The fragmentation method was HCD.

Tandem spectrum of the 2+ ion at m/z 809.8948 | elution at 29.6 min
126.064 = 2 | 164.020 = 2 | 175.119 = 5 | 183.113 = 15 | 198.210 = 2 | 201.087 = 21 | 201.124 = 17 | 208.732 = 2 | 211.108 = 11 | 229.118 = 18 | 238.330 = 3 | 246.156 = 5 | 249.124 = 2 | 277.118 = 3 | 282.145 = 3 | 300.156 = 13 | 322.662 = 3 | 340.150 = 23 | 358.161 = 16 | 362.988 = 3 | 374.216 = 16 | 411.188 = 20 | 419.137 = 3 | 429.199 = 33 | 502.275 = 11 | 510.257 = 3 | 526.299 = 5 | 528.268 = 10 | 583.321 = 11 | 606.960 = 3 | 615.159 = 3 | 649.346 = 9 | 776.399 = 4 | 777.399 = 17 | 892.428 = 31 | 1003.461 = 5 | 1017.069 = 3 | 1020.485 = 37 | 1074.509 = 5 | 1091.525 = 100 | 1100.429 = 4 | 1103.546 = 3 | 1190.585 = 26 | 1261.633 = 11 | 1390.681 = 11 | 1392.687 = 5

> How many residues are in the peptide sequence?
The peptide has 15 residues.

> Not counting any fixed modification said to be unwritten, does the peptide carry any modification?
Yes, the following: deamidation on Q1.

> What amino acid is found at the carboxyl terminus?
R, arginine.

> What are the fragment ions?
175.119,y1 +R
246.156,y2 +A
374.216,y4 +GA
502.275,y5 +Q
649.346,y6 +F
777.399,y7 +Q
892.428,y8 +D
1020.485,y9 +Q
1091.525,y10 +A
1190.585,y11 +V
1261.633,y12 +A
1390.681,y13 +E
229.118,b2 +Q(deam)V
358.161,b3 +E
429.199,b4 +A
528.268,b5 +V
1003.461,y9-NH3
211.108,b2-H2O
340.150,b3-H2O
411.188,b4-H2O
510.257,b5-H2O
201.124,a2
201.087,int. EA
282.145,int. VEA-H2O
300.156,int. VEA

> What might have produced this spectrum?
Q(deam)VEAVAQDQFQGAAR 0.99